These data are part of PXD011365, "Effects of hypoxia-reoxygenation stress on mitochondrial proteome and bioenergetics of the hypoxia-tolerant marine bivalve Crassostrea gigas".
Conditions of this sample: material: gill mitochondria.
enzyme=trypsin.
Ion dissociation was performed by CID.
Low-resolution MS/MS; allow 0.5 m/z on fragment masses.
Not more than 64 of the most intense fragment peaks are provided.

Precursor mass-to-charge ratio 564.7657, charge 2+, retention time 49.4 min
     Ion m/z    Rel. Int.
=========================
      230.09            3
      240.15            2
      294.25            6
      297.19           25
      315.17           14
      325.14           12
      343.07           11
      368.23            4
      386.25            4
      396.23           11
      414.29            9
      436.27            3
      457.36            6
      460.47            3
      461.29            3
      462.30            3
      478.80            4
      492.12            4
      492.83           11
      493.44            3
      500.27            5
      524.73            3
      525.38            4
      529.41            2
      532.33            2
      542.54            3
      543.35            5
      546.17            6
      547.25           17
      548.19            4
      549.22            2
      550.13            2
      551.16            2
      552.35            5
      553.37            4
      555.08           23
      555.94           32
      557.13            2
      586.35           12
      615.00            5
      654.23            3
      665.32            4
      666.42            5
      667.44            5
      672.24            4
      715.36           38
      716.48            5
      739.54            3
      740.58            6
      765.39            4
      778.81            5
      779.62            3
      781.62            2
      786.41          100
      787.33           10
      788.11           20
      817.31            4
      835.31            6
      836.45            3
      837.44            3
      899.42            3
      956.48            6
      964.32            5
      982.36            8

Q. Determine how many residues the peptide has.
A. It contains 10 residues.

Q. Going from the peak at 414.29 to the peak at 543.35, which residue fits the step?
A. The separation is 129.06, consistent with glutamate (E) at residue mass 129.04.

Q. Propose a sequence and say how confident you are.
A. GDGLAEEYFK, probability 0.99

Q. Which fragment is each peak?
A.
b3 230.09
y2 294.25
a4 315.17
b4-H2O 325.14
b4 343.07
b5-H2O 396.23
b5 414.29
y3 457.36
b6-H2O 525.38
b6 543.35
precursor-H2O 2+ 555.94
y4 586.35
b7-H2O 654.23
b7 672.24
y5 715.36
y5 13C 716.48
y6 786.41
y6 13C 787.33
b8-H2O 817.31
b8 835.31
b8 13C 836.45
y7 899.42
y8 956.48
b9 982.36